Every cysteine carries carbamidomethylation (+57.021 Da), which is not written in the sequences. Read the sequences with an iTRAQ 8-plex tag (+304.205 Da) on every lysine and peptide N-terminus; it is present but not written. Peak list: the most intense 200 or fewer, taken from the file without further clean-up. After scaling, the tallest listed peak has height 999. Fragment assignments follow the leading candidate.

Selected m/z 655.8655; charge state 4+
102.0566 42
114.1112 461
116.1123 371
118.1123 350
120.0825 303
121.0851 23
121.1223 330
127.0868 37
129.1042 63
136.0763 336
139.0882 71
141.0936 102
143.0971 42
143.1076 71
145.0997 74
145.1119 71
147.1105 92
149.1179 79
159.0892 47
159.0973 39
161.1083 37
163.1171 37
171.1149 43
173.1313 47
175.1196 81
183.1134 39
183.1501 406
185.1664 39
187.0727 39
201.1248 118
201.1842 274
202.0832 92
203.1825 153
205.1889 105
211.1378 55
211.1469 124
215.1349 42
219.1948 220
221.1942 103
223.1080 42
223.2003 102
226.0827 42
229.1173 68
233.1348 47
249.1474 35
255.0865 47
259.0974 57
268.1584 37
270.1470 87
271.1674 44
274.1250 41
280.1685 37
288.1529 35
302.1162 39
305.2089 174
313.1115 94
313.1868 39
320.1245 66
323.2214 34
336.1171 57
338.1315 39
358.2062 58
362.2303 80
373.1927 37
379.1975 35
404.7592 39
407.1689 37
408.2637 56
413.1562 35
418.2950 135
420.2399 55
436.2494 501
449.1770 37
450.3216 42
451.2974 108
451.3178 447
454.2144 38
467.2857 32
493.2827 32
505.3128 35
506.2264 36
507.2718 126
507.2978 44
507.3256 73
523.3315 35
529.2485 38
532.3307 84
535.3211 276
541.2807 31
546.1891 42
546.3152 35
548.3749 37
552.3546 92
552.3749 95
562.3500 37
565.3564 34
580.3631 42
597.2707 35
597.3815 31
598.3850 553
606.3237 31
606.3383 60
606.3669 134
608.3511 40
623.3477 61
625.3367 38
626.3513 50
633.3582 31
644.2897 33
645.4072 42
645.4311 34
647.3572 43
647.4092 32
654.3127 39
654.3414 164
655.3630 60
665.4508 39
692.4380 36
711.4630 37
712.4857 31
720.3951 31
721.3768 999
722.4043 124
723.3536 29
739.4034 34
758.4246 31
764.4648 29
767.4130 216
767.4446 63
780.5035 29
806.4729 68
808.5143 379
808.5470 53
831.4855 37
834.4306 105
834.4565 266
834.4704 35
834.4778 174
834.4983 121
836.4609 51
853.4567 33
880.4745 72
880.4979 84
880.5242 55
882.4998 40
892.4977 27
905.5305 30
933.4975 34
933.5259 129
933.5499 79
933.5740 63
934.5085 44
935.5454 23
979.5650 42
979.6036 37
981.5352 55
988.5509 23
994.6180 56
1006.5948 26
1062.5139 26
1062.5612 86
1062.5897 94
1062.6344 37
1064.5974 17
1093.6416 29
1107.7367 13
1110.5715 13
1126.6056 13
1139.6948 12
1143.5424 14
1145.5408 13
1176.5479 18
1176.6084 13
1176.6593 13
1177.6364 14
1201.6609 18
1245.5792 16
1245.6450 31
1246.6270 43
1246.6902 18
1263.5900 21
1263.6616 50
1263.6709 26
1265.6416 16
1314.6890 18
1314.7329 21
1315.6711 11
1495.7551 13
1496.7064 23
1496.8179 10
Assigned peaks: 451.3178 y1, 598.3850 y2, 711.4630 y3, 808.5143 y4, 404.7592 y4++, 994.6180 y6, 436.2494 b1, 535.3211 b2, 606.3669 b3, 721.3768 b4, 834.4778 b5, 933.5499 b6, 1062.5897 b7, 1176.6084 b8, 1263.6616 b9, 1245.6450 b9-H2O, 1246.6270 b9-NH3, 1495.7551 b11-H2O, 1496.7064 b11-NH3, 408.2637 a1, 507.3256 a2, 806.4729 a5, 270.1470 internal SIS-H2O, 288.1529 internal SIS, 320.1245 internal SYS-H2O, 338.1315 internal SYS, 136.0763 imm(Y), 114.1112 tag reporter, 116.1123 tag reporter, 118.1123 tag reporter, 121.1223 tag reporter
Likeliest peptide: MVADLVENSYSISVPIFK
Assignment confidence: 99%
Chemical formula: C106[13C]14H194N26[15N]2O34S; Calculated mass: 2619.4443 Da; Intensity explained: 40%; Backbone bonds with an ion: 14 of 17; Protein match: Vigilin (HDLBP, A0ABI7XHM9); Location: 573-590; Protein's organism: Felis catus; Neutral mass: 2619.433 Da; Residues whose order the peaks leave open: Y10-I12, S13-V14

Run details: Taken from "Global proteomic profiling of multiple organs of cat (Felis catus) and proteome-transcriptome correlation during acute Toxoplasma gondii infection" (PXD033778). Biological source: Felis catus. Conditions of this sample: time: 7 days post-infection. Protease: trypsin. The data come from TripleTOF 5600.